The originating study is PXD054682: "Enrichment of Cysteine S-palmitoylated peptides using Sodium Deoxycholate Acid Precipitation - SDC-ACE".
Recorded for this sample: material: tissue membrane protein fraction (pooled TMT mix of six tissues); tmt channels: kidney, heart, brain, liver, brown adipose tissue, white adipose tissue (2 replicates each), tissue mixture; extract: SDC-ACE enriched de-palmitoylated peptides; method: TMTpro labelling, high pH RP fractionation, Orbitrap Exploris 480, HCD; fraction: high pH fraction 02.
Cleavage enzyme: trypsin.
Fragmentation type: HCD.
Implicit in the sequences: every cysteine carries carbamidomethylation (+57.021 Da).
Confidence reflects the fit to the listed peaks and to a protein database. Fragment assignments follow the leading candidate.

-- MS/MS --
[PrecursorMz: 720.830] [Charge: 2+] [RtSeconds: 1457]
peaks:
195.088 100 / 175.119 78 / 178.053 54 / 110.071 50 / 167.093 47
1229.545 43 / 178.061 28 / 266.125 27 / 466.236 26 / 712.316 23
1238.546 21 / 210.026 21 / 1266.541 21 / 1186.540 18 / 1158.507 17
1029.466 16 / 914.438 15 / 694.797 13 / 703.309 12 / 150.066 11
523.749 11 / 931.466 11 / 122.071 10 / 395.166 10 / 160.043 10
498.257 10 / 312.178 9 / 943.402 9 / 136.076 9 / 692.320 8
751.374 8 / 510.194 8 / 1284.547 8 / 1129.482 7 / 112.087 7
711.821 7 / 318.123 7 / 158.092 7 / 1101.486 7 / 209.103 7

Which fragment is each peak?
{"175.119": "y1", "312.178": "y2", "498.257": "y3", "931.466": "y6", "466.236": "y6++", "523.749": "y7++", "692.320": "y10++", "195.088": "b2", "266.125": "b3", "395.166": "b4", "510.194": "b5", "943.402": "b8", "1129.482": "b9", "1266.541": "b10", "158.092": "y1-NH3", "751.374": "y5-NH3", "914.438": "y6-NH3", "1029.466": "y7-NH3", "1158.507": "y8-NH3", "1229.545": "y9-NH3", "167.093": "a2", "1101.486": "a9", "1238.546": "a10", "711.821": "p-H2O++", "712.316": "p-NH3++", "209.103": "internal HA", "110.071": "immonium H", "112.087": "immonium R-NH3", "136.076": "immonium Y"}

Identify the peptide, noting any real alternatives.
GHAEDYNRWHR
Confidence in the match: 0.99